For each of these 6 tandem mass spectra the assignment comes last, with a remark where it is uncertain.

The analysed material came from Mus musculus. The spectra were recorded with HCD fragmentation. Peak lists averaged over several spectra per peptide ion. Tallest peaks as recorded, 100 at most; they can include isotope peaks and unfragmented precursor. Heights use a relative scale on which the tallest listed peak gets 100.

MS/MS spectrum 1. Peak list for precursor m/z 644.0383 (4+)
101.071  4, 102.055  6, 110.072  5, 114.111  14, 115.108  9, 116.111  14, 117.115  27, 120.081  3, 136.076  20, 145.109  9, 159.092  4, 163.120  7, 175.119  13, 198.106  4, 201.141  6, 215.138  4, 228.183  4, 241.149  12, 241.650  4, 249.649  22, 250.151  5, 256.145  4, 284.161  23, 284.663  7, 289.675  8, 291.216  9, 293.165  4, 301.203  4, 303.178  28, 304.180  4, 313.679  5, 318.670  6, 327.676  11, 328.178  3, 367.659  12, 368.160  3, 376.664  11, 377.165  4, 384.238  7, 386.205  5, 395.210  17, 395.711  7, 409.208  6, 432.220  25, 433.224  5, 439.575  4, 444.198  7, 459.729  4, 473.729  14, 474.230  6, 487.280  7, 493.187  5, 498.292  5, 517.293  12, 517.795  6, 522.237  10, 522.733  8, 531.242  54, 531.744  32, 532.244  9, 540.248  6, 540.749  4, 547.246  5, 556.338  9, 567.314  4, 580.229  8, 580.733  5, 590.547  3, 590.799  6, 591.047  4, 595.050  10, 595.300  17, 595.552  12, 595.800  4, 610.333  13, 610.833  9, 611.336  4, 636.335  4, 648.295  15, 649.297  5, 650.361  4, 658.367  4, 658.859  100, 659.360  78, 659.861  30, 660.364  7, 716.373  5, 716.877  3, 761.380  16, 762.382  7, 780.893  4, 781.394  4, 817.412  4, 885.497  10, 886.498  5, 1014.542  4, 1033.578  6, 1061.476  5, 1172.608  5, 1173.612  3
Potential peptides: {"[iTRAQ4plex]-RQS[Phospho]SS[Phospho]YEDPWK[iTRAQ4plex]ITDEQR": 0.65, "[iTRAQ4plex]-RQS[Phospho]S[Phospho]SYEDPWK[iTRAQ4plex]ITDEQR": 0.25}
Protein's organism: Mus musculus
Assignments (best match): 175.119 -> y_1, 303.178 -> y_2, 432.220 -> y_3, 547.246 -> y_4, 648.295 -> y_5, 761.380 -> y_6, 1033.578 -> y_7, 517.293 -> y_7^2, 610.333 -> y_8^2, 658.859 -> y_9^2, 439.575 -> y_9^3, 716.373 -> y_10^2, 780.893 -> y_11^2, 215.138 -> b_2^2, 498.292 -> b_3-H3PO4, 249.649 -> b_3-H3PO4^2, 293.165 -> b_4-H3PO4^2, 376.664 -> b_5-H3PO4^2, 580.229 -> b_8-H3PO4^2, 556.338 -> int. PWK[iTRAQ4plex], 885.497 -> int. PWK[iTRAQ4plex]ITD, 101.071 -> imm. Q, 102.055 -> imm. E, 136.076 -> imm. Y, 159.092 -> imm. W, 145.109 -> whole tag, 114.111 -> reporter ion, 115.108 -> reporter ion, 116.111 -> reporter ion, 117.115 -> reporter ion, 250.151 -> b_3-H3PO4^2 iso1, 304.180 -> y_2 iso1, 377.165 -> b_5-H3PO4^2 iso1, 433.224 -> y_3 iso1, 517.795 -> y_7^2 iso1, 580.733 -> b_8-H3PO4^2 iso1, 610.833 -> y_8^2 iso1, 611.336 -> y_8^2 iso2, 649.297 -> y_5 iso1, 659.360 -> y_9^2 iso1, 659.861 -> y_9^2 iso2, 660.364 -> y_9^2 iso3, 716.877 -> y_10^2 iso1, 762.382 -> y_6 iso1, 781.394 -> y_11^2 iso1, 886.498 -> int. PWK[iTRAQ4plex]ITD iso1

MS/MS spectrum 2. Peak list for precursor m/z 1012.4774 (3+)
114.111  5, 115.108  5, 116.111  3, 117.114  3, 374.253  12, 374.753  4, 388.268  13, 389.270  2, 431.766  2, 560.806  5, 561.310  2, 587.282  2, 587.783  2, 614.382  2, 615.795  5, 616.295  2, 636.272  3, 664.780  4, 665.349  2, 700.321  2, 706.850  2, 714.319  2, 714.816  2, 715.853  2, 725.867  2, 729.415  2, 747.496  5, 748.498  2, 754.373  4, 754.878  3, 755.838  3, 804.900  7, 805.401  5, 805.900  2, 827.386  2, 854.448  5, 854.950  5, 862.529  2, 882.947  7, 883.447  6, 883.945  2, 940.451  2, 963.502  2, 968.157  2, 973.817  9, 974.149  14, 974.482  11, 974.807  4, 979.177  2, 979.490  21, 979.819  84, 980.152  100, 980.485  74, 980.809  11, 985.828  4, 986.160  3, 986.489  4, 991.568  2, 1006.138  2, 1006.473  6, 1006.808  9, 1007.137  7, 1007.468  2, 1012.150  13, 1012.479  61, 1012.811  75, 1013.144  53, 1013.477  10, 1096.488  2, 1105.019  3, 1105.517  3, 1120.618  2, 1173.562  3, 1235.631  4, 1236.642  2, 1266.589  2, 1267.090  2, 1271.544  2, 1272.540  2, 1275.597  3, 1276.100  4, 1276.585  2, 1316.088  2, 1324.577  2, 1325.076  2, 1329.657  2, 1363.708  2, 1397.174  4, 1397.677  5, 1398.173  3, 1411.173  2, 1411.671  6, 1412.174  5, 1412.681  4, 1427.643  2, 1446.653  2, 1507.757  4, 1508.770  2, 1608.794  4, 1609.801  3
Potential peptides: {"[iTRAQ4plex]-QK[iTRAQ4plex]S[Phospho]DAEEDGVTGSQDEEDSK[iTRAQ4plex]PK[iTRAQ4plex]": 0.99}
Modified residues: an iTRAQ 4-plex tag on the N-terminus, an iTRAQ 4-plex tag on K2, phosphorylation on S3, an iTRAQ 4-plex tag on K20 and an iTRAQ 4-plex tag on K22
Elemental formula: C110[13C]12H200N31[15N]4O52P
Protein's organism: Mus musculus
Assignments: 388.268 -> y_2, 747.496 -> y_4, 374.253 -> y_4^2, 862.529 -> y_5, 431.766 -> y_5^2, 991.568 -> y_6, 1120.618 -> y_7, 560.806 -> y_7^2, 1235.631 -> y_8, 1363.708 -> y_9, 725.867 -> y_10^2, 1507.757 -> y_11, 754.373 -> y_11^2, 1608.794 -> y_12, 804.900 -> y_12^2, 854.448 -> y_13^2, 882.947 -> y_14^2, 940.451 -> y_15^2, 1105.019 -> y_18^2, 827.386 -> b_4, 1271.544 -> b_8, 636.272 -> b_8^2, 664.780 -> b_9^2, 1427.643 -> b_10, 714.319 -> b_10^2, 1324.577 -> b_20^2, 1096.488 -> y_18-NH3^2, 614.382 -> b_3-H3PO4, 729.415 -> b_4-H3PO4, 1173.562 -> b_8-H3PO4, 587.282 -> b_8-H3PO4^2, 615.795 -> b_9-H3PO4^2, 1329.657 -> b_10-H3PO4, 715.853 -> b_11-H3PO4^2, 755.838 -> b_11-H2O^2, 1275.597 -> b_20-H3PO4^2, 1316.088 -> b_20-NH3^2, 979.819 -> prec-H3PO4^3, 1006.473 -> prec-H2O^3, 1012.479 -> prec^3, 114.111 -> reporter ion, 115.108 -> reporter ion, 116.111 -> reporter ion, 117.114 -> reporter ion, 374.753 -> y_4^2 iso1, 389.270 -> y_2 iso1, 561.310 -> y_7^2 iso1, 587.783 -> b_8-H3PO4^2 iso1, 616.295 -> b_9-H3PO4^2 iso1, 714.816 -> b_10^2 iso1, 748.498 -> y_4 iso1, 754.878 -> y_11^2 iso1, 805.401 -> y_12^2 iso1, 805.900 -> y_12^2 iso2, 854.950 -> y_13^2 iso1, 883.447 -> y_14^2 iso1, 883.945 -> y_14^2 iso2, 980.152 -> prec-H3PO4^3 iso1, 980.485 -> prec-H3PO4^3 iso2, 980.809 -> prec-H3PO4^3 iso3, 1006.808 -> prec-H2O^3 iso1, 1007.137 -> prec-H2O^3 iso2, 1007.468 -> prec-H2O^3 iso3, 1012.811 -> prec^3 iso1, 1013.144 -> prec^3 iso2, 1013.477 -> prec^3 iso3, 1105.517 -> y_18^2 iso1, 1236.642 -> y_8 iso1, 1272.540 -> b_8 iso1, 1276.100 -> b_20-H3PO4^2 iso1, 1276.585 -> b_20-H3PO4^2 iso2, 1325.076 -> b_20^2 iso1, 1508.770 -> y_11 iso1, 1609.801 -> y_12 iso1

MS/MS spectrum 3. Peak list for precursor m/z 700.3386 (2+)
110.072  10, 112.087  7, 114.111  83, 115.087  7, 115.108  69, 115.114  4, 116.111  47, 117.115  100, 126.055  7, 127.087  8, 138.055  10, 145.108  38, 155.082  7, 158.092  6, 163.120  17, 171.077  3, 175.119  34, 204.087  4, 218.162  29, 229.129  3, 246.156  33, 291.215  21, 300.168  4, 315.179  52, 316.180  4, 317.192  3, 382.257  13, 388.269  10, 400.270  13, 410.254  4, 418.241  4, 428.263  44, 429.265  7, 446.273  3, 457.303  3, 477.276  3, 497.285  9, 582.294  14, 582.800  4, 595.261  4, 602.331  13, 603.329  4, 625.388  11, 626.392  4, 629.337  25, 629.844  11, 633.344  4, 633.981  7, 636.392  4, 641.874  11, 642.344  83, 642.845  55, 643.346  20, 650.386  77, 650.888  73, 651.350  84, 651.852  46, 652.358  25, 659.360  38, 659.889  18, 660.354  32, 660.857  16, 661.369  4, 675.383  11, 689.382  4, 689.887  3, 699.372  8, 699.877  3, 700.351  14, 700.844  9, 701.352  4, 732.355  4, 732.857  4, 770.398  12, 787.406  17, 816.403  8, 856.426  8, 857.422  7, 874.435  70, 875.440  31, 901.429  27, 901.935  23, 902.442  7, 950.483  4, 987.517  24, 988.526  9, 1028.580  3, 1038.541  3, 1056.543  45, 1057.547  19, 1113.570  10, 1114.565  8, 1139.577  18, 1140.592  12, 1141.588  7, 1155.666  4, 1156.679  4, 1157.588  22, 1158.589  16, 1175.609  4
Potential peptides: {"[iTRAQ4plex]-TS[Phospho]ISQGPSTAAR": 0.95}
Modified residues: an iTRAQ 4-plex tag on the N-terminus and phosphorylation on S2
Elemental formula: C51[13C]3H95N17[15N]O23P
Protein's organism: Mus musculus
Assignments: 175.119 -> y_1, 317.192 -> y_3, 418.241 -> y_4, 602.331 -> y_6, 787.406 -> y_8, 874.435 -> y_9, 987.517 -> y_10, 246.156 -> b_1, 158.092 -> y_1-NH3, 229.129 -> y_2-NH3, 300.168 -> y_3-NH3, 856.426 -> y_9-H2O, 315.179 -> b_2-H3PO4, 428.263 -> b_3-H3PO4, 595.261 -> b_4-H2O, 1056.543 -> b_10-H3PO4, 218.162 -> a_1, 651.350 -> prec-H3PO4^2, 127.087 -> int. GP-CO, 155.082 -> int. GP, 112.087 -> imm. R-NH3, 145.108 -> whole tag, 114.111 -> reporter ion, 115.108 -> reporter ion, 115.114 -> reporter ion, 116.111 -> reporter ion, 117.115 -> reporter ion, 316.180 -> b_2-H3PO4 iso1, 429.265 -> b_3-H3PO4 iso1, 603.329 -> y_6 iso1, 651.852 -> prec-H3PO4^2 iso1, 652.358 -> prec-H3PO4^2 iso2, 857.422 -> y_9-H2O iso1, 875.440 -> y_9 iso1, 988.526 -> y_10 iso1, 1057.547 -> b_10-H3PO4 iso1

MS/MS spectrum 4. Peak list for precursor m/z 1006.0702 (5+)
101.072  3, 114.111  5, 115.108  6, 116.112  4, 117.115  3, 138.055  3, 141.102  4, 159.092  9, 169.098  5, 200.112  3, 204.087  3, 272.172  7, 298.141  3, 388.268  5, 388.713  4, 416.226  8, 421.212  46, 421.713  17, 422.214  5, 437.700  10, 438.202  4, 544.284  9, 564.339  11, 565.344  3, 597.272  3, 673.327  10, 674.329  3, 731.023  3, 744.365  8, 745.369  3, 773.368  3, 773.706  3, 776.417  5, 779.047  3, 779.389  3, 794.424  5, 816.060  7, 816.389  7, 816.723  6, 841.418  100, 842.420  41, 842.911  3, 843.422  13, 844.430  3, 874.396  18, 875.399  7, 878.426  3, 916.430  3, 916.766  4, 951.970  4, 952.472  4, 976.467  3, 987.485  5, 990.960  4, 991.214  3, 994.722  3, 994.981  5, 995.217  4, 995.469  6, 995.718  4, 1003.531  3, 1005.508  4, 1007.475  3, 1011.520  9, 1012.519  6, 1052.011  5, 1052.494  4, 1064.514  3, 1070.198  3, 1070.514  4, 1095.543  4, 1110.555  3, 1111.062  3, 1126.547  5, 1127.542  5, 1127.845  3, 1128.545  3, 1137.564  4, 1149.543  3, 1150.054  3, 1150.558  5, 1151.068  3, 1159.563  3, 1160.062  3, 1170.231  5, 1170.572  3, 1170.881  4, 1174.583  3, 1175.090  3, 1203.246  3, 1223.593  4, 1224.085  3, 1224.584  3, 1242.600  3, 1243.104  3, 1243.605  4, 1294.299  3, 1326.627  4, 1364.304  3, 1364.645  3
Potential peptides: {"[iTRAQ4plex]-RPPS[Phospho]PDPNTK[iTRAQ4plex]VSEEAESQQWDTSK[iTRAQ4plex]GDQVS[Phospho]QNGLPAEQGSPR": 0.55, "[iTRAQ4plex]-RPPS[Phospho]PDPNTK[iTRAQ4plex]VSEEAESQQWDTS[Phospho]K[iTRAQ4plex]GDQVSQNGLPAEQGSPR": 0.25, "[iTRAQ4plex]-RPPS[Phospho]PDPNTK[iTRAQ4plex]VSEEAESQQWDT[Phospho]SK[iTRAQ4plex]GDQVSQNGLPAEQGSPR": 0.10, "[iTRAQ4plex]-RPPS[Phospho]PDPNTK[iTRAQ4plex]VSEEAES[Phospho]QQWDTSK[iTRAQ4plex]GDQVSQNGLPAEQGSPR": 0.05}
Protein's organism: Mus musculus
Assignments (best match): 272.172 -> y_2, 416.226 -> y_4, 544.284 -> y_5, 673.327 -> y_6, 744.365 -> y_7, 841.418 -> y_8, 421.212 -> y_8^2, 1011.520 -> y_10, 874.396 -> b_6, 437.700 -> b_6^2, 951.970 -> b_14^2, 987.485 -> b_15^2, 1052.011 -> b_16^2, 1095.543 -> b_17^2, 1159.563 -> b_18^2, 773.368 -> b_18^3, 1223.593 -> b_19^2, 816.060 -> b_19^3, 916.430 -> b_21^3, 564.339 -> b_4-H3PO4, 776.417 -> b_6-H3PO4, 388.713 -> b_6-H3PO4^2, 878.426 -> b_13-H2O^2, 1110.555 -> b_18-H3PO4^2, 1150.558 -> b_18-H2O^2, 1174.583 -> b_19-H3PO4^2, 141.102 -> int. PA-CO, 169.098 -> int. PA, 298.141 -> int. PAE, 101.072 -> imm. Q, 159.092 -> imm. W, 114.111 -> reporter ion, 115.108 -> reporter ion, 116.112 -> reporter ion, 117.115 -> reporter ion, 421.713 -> y_8^2 iso1, 422.214 -> y_8^2 iso2, 438.202 -> b_6^2 iso1, 565.344 -> b_4-H3PO4 iso1, 674.329 -> y_6 iso1, 745.369 -> y_7 iso1, 773.706 -> b_18^3 iso1, 816.389 -> b_19^3 iso1, 816.723 -> b_19^3 iso2, 842.420 -> y_8 iso1, 843.422 -> y_8 iso2, 844.430 -> y_8 iso3, 875.399 -> b_6 iso1, 916.766 -> b_21^3 iso1, 952.472 -> b_14^2 iso1, 1012.519 -> y_10 iso1, 1111.062 -> b_18-H3PO4^2 iso1, 1151.068 -> b_18-H2O^2 iso1, 1160.062 -> b_18^2 iso1, 1175.090 -> b_19-H3PO4^2 iso1, 1224.085 -> b_19^2 iso1, 1224.584 -> b_19^2 iso2

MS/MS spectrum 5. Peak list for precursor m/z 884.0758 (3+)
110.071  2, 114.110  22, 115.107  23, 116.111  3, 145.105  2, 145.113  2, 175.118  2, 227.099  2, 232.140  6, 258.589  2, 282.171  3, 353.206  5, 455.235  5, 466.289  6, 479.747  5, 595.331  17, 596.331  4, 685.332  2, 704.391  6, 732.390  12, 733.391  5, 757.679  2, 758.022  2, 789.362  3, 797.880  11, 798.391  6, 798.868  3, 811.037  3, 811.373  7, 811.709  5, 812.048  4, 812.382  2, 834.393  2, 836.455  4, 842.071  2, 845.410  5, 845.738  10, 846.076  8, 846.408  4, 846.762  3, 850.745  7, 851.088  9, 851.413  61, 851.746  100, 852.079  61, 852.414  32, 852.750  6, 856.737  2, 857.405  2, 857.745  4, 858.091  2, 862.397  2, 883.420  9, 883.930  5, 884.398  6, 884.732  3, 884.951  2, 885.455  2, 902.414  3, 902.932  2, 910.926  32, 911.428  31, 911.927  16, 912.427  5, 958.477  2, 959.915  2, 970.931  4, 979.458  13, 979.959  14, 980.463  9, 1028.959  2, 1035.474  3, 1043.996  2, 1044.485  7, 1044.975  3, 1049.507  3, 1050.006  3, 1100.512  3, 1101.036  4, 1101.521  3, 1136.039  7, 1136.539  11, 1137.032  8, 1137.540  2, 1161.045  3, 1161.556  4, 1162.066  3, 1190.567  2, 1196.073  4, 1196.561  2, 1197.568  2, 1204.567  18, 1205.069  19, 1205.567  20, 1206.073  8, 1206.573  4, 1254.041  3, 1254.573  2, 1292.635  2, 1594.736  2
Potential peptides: {"[iTRAQ4plex]-HALEHPEPESEQNGLERPGS[Phospho]GR": 0.90}
Modified residues: an iTRAQ 4-plex tag on the N-terminus and phosphorylation on S20
Elemental formula: C104[13C]3H169N35[15N]O41P
Protein's organism: Mus musculus
Assignments: 175.118 -> y_1, 232.140 -> y_2, 959.915 -> y_17^2, 282.171 -> b_1, 353.206 -> b_2, 466.289 -> b_3, 595.331 -> b_4, 732.390 -> b_5, 958.477 -> b_7, 479.747 -> b_7^2, 1049.507 -> b_17^2, 455.235 -> y_5-H3PO4, 1594.736 -> y_15-H3PO4, 797.880 -> y_15-H3PO4^2, 862.397 -> y_16-H3PO4^2, 910.926 -> y_17-H3PO4^2, 979.458 -> y_18-H3PO4^2, 1100.512 -> y_20-H3PO4^2, 1136.039 -> y_21-H3PO4^2, 1161.045 -> b_20-H3PO4^2, 704.391 -> a_5, 851.413 -> prec-H3PO4^3, 227.099 -> int. PE, 110.071 -> imm. H, 114.110 -> reporter ion, 115.107 -> reporter ion, 116.111 -> reporter ion, 596.331 -> b_4 iso1, 733.391 -> b_5 iso1, 798.391 -> y_15-H3PO4^2 iso1, 851.746 -> prec-H3PO4^3 iso1, 852.079 -> prec-H3PO4^3 iso2, 852.414 -> prec-H3PO4^3 iso3, 911.428 -> y_17-H3PO4^2 iso1, 911.927 -> y_17-H3PO4^2 iso2, 912.427 -> y_17-H3PO4^2 iso3, 979.959 -> y_18-H3PO4^2 iso1, 980.463 -> y_18-H3PO4^2 iso2, 1050.006 -> b_17^2 iso1, 1136.539 -> y_21-H3PO4^2 iso1, 1137.032 -> y_21-H3PO4^2 iso2, 1137.540 -> y_21-H3PO4^2 iso3, 1161.556 -> b_20-H3PO4^2 iso1, 1162.066 -> b_20-H3PO4^2 iso2

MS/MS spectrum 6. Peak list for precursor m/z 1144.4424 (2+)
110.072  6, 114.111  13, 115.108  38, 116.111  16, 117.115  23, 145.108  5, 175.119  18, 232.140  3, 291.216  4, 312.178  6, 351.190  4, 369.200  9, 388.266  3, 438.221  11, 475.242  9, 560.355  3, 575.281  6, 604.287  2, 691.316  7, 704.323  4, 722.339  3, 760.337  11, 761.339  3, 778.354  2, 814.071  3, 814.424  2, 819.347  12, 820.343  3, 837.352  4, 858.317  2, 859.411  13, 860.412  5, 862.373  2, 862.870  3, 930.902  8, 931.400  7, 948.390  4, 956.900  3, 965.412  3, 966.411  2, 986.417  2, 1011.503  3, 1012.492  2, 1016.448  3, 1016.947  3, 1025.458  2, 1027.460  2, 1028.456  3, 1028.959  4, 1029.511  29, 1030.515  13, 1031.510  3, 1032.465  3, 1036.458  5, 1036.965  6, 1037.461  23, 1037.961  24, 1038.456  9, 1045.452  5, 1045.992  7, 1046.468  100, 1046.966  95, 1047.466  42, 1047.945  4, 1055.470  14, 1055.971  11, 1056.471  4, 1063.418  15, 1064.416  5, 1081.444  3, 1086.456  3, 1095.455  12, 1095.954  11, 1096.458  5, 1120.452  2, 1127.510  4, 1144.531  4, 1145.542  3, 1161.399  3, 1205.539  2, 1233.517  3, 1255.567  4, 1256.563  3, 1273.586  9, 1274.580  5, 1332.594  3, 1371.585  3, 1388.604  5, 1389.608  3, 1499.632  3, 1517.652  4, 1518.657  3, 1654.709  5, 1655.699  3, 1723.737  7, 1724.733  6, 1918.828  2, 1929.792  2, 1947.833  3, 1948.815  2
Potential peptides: {"[iTRAQ4plex]-SHS[Phospho]HEDEDGIVS[Phospho]SEYHR": 0.95}
Modified residues: an iTRAQ 4-plex tag on the N-terminus, phosphorylation on S3 and phosphorylation on S12
Elemental formula: C85[13C]3H132N27[15N]O40P2
Assignments: 175.119 -> y_1, 312.178 -> y_2, 475.242 -> y_3, 604.287 -> y_4, 691.316 -> y_5, 858.317 -> y_6, 232.140 -> b_1, 369.200 -> b_2, 1161.399 -> b_8, 760.337 -> y_6-H3PO4, 859.411 -> y_7-H3PO4, 1029.511 -> y_9-H3PO4, 1273.586 -> y_11-H3PO4, 1388.604 -> y_12-H3PO4, 1517.652 -> y_13-H3PO4, 1654.709 -> y_14-H3PO4, 351.190 -> b_2-H2O, 438.221 -> b_3-H3PO4, 575.281 -> b_4-H3PO4, 704.323 -> b_5-H3PO4, 819.347 -> b_6-H3PO4, 948.390 -> b_7-H3PO4, 1063.418 -> b_8-H3PO4, 1120.452 -> b_9-H3PO4, 1233.517 -> b_10-H3PO4, 1332.594 -> b_11-H3PO4, 1095.455 -> prec-H3PO4^2, 110.072 -> imm. H, 145.108 -> whole tag, 114.111 -> reporter ion, 115.108 -> reporter ion, 116.111 -> reporter ion, 117.115 -> reporter ion, 761.339 -> y_6-H3PO4 iso1, 820.343 -> b_6-H3PO4 iso1, 860.412 -> y_7-H3PO4 iso1, 1030.515 -> y_9-H3PO4 iso1, 1031.510 -> y_9-H3PO4 iso2, 1064.416 -> b_8-H3PO4 iso1, 1095.954 -> prec-H3PO4^2 iso1, 1096.458 -> prec-H3PO4^2 iso2, 1274.580 -> y_11-H3PO4 iso1, 1389.608 -> y_12-H3PO4 iso1, 1518.657 -> y_13-H3PO4 iso1, 1655.699 -> y_14-H3PO4 iso1